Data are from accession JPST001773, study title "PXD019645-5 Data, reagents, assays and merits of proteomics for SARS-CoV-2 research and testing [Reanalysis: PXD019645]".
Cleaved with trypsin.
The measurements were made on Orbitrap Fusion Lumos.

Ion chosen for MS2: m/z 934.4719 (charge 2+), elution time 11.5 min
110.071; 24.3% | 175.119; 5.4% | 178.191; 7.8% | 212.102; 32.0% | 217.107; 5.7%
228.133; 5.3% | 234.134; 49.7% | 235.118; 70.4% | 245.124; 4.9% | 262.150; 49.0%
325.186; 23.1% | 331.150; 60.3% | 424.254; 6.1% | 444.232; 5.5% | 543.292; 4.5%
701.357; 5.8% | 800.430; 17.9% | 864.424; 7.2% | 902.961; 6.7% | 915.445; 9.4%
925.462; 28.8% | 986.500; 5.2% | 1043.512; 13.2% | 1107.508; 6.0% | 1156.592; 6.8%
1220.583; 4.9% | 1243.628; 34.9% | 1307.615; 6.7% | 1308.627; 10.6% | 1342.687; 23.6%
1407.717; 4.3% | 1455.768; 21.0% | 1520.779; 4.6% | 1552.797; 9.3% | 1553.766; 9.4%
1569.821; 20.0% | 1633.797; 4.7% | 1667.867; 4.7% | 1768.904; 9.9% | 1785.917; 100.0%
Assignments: 175.119 -> y1 +R | 262.150 -> y2 +S | 864.424 -> y7 | 1107.508 -> y9 +QD | 1220.583 -> y10 +L | 1307.615 -> y11 +S | 1633.797 -> y14 +NIV | 235.118 -> b2 +HP | 245.124 -> y2-NH3 | 701.357 -> y6-CH4SO | 915.445 -> y8-CH4SO | 1043.512 -> y9-CH4SO | 1156.592 -> y10-CH4SO | 1243.628 -> y11-CH4SO | 1342.687 -> y12-CH4SO | 1455.768 -> y13-CH4SO | 1569.821 -> y14-CH4SO | 217.107 -> b2-H2O | 331.150 -> b3-H2O | 444.232 -> b4-H2O | 986.500 -> b9-H2O | 543.292 -> b10-H2O(2+) | 925.462 -> precursor-H2O(2+) | 212.102 -> int PN | 228.133 -> int NI | 325.186 -> int PNI | 424.254 -> int PNIV | 110.071 -> immonium H | 1308.627 -> y11 M+1
Top candidate: HPNIVSLQDVLM(ox)QDSR
ID confidence: 0.90
PTMs: oxidation on M12; Precursor mass error: +1.8 ppm; Share of listed intensity explained: 69%; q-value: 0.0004; Measured neutral mass: 1866.929 Da; Order not shown by the fragments: H1-P2, N3-V5, Q8-D9, V10-D14